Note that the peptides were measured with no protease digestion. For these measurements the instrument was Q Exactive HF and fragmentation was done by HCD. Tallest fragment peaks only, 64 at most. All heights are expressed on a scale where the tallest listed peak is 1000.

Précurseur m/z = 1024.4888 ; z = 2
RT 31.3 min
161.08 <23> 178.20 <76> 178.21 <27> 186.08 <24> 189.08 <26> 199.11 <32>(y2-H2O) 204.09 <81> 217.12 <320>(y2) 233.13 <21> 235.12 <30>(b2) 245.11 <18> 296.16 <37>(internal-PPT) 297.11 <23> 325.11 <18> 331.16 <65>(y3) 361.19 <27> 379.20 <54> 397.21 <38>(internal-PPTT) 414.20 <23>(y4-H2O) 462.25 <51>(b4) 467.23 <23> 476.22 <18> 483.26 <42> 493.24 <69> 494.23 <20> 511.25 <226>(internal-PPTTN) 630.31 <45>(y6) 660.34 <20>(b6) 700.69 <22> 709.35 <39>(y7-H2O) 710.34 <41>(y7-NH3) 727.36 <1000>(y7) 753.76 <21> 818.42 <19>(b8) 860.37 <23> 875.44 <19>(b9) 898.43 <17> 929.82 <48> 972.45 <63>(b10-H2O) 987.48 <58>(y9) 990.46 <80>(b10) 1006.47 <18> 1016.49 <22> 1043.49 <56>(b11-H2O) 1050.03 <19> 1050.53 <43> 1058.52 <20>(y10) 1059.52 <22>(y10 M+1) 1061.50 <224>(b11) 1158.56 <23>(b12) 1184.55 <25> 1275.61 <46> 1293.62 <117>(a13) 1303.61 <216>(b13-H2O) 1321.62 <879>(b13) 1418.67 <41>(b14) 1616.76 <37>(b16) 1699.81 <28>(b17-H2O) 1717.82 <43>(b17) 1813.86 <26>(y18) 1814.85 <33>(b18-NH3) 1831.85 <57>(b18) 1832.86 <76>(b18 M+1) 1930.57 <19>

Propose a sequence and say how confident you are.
{"HPINPTTGGDAPYPPTTNPT": "99%"}

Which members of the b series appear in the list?
b2, b4, b6, b8, b9, b10, b11, b12, b13, b14, b16, b17 and b18.

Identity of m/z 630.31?
mz=630.31; ion=y6; description=the last 6 residues (PTTNPT), charge 1+

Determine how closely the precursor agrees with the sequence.
Against the calculated m/z of 1024.4896, the error is -0.8 ppm.

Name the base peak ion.
Identity of m/z 727.36: y7 - the last 7 residues (PPTTNPT), charge 1+.